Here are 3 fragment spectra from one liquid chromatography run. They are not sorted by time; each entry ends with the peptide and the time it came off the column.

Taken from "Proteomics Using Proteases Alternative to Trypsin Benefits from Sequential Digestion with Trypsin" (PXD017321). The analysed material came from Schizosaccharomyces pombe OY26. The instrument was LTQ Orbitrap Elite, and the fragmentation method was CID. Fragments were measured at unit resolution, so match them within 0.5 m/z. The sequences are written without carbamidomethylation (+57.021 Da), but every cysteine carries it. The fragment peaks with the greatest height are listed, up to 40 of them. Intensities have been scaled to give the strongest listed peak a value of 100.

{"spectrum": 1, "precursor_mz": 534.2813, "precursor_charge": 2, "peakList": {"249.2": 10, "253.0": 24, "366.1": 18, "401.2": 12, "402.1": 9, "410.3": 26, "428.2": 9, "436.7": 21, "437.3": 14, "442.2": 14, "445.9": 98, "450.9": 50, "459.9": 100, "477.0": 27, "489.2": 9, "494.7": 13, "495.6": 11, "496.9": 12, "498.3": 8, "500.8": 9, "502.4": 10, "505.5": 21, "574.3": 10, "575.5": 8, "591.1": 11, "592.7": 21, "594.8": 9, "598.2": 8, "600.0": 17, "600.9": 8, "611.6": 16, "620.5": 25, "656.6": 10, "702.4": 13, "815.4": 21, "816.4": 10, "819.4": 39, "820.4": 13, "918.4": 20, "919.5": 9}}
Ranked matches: {"DHLKPEVVM": "99%"}
Peak assignments: 249.2 y2, 253.0 b2, 366.1 b3, 450.9 b8-H2O 2+, 459.9 b8 2+, 574.3 y5 or b5-NH3, 591.1 b5, 702.4 y6, 815.4 y7, 816.4 y7 iso1, 819.4 b7, 820.4 b7 iso1, 918.4 b8, 919.5 b8 iso1
RT (min): 59.4

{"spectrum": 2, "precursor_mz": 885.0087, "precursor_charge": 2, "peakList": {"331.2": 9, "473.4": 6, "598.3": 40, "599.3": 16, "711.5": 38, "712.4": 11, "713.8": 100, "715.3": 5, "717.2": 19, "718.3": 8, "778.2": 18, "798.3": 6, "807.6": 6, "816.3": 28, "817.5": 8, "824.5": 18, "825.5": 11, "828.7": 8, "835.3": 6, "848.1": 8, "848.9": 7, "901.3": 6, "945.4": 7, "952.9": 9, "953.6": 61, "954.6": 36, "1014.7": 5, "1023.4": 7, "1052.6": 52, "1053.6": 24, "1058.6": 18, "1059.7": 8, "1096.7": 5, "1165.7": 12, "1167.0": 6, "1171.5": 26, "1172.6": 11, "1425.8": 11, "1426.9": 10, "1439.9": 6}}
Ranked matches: {"DVEPYLVELLPAVIAK": "99%"}
Peak assignments: 331.2 y3, 598.3 y6, 599.3 y6 iso1, 711.5 y7, 712.4 y7 iso1, 713.8 y13 2+, 717.2 b6, 718.3 b6 iso1, 778.2 y14 2+, 798.3 b7-H2O, 816.3 b7, 817.5 b7 iso1, 824.5 y8, 825.5 y8 iso1, 945.4 b8, 953.6 y9, 954.6 y9 iso1, 1052.6 y10, 1053.6 y10 iso1, 1058.6 b9, 1059.7 b9 iso1, 1165.7 y11, 1171.5 b10, 1172.6 b10 iso1, 1425.8 y13, 1426.9 y13 iso1
RT (min): 130.3

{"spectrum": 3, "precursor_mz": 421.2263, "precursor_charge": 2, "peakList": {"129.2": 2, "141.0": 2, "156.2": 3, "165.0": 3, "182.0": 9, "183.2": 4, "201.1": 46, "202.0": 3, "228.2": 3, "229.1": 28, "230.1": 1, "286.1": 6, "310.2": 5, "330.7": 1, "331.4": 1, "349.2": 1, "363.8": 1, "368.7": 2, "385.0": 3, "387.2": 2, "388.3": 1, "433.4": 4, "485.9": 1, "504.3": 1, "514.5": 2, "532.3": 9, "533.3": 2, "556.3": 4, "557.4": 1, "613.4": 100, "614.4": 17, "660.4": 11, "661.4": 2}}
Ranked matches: {"DIGFVKY": "99%"}
Peak assignments: 182.0 y1, 201.1 a2, 229.1 b2, 286.1 b3, 310.2 y2, 532.3 b5, 533.3 b5 iso1, 556.3 y4, 557.4 y4 iso1, 613.4 y5, 614.4 y5 iso1, 660.4 b6, 661.4 b6 iso1
RT (min): 78.9